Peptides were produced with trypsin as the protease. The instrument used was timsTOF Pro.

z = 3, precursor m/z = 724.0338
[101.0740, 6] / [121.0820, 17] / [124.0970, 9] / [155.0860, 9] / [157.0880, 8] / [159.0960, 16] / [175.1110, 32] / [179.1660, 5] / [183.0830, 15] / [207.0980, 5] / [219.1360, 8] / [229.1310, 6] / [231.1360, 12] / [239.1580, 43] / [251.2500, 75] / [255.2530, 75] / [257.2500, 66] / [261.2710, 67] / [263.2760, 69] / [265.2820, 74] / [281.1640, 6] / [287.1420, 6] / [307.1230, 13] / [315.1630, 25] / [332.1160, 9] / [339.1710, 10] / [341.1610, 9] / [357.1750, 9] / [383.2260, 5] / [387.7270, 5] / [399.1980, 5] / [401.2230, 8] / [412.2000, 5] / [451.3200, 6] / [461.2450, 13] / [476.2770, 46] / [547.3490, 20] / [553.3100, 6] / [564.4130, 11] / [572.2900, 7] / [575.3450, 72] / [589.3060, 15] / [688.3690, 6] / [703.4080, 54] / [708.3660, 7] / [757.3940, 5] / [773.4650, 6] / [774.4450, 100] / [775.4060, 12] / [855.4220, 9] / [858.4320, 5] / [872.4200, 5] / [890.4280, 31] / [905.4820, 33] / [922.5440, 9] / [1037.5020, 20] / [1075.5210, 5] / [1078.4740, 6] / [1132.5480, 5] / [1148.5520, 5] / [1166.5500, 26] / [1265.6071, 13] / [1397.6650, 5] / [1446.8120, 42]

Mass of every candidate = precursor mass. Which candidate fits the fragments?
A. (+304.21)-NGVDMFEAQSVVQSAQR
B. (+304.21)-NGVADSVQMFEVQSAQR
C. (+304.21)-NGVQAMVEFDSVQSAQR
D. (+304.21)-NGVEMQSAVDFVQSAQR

C fits best. A count of matched b and y ions gives 5 for A, 5 for B, 13 for C and 5 for D.

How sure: 99%
Ion assignments: y4 461.2450 | y5 589.3060 | y6 688.3690 | y7 775.4060 | y8 890.4280 | y9 1037.5020 | y10 1166.5500 | y11 1265.6071 | b2 476.2770 | b3 575.3450 | b4 703.4080 | b5 774.4450 | b6 905.4820 | y7-H2O 757.3940 | y8-H2O 872.4200 | a3 547.3490 | int(SVQ) 315.1630